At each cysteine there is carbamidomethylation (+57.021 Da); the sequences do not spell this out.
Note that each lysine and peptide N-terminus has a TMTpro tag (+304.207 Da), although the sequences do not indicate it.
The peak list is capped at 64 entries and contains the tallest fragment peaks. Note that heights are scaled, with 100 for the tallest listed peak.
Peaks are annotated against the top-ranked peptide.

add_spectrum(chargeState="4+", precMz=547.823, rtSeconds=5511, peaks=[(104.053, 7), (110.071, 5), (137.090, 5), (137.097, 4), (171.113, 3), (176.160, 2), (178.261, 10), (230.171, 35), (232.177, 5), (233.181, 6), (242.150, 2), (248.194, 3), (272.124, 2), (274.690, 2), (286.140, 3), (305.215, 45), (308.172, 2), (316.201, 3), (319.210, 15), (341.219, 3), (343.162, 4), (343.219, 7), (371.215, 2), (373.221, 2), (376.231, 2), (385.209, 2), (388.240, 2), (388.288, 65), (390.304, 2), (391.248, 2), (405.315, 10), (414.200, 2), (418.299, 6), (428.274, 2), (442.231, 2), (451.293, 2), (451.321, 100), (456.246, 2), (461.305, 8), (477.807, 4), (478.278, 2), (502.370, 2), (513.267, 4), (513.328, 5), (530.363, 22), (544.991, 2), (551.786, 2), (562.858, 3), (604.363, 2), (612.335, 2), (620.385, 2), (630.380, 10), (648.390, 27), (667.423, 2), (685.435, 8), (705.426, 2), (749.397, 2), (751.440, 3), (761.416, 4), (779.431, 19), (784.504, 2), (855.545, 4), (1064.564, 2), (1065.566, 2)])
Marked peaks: 451.321 y1, 274.690 y2 2+, 685.435 y3, 343.219 y3 2+, 784.504 y4, 855.545 y5, 428.274 y5 2+, 477.807 y6 2+, 513.328 y7 2+, 562.858 y8 2+, 705.426 y11 2+, 418.299 b1, 648.390 b3, 779.431 b4, 1064.564 b7, 530.363 y2-H2O, 667.423 y3-H2O, 630.380 b3-H2O, 761.416 b4-H2O, 390.304 a1, 751.440 a4, 171.113 int. LG, 242.150 int. AVA, 272.124 int. GDV, 286.140 int. LGD, 308.172 int. AVH, 341.219 int. VAVA, 343.162 int. GDVA, 385.209 int. LGDV, 104.053 immonium M, 110.071 immonium H, 305.215 tag ion, 1065.566 b7 iso1
Leading candidate: IETMLGDVAVAVHPK
Probability correct: 0.99
Lower-ranked matches: none
Mods: only the fixed ones; Molecular formula: C86[13C]14H168N20[15N]4O27S; Calculated mass: 2187.2583 Da; Share of listed intensity explained: 60%; Order not shown by the fragments: E2-T3, L5-D7

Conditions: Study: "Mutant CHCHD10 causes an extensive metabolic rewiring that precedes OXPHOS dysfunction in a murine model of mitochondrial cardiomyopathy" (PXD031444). Sample origin: Mus musculus. Peptides were produced with trypsin as the protease. Spectra were recorded on Orbitrap Fusion Lumos using HCD fragmentation.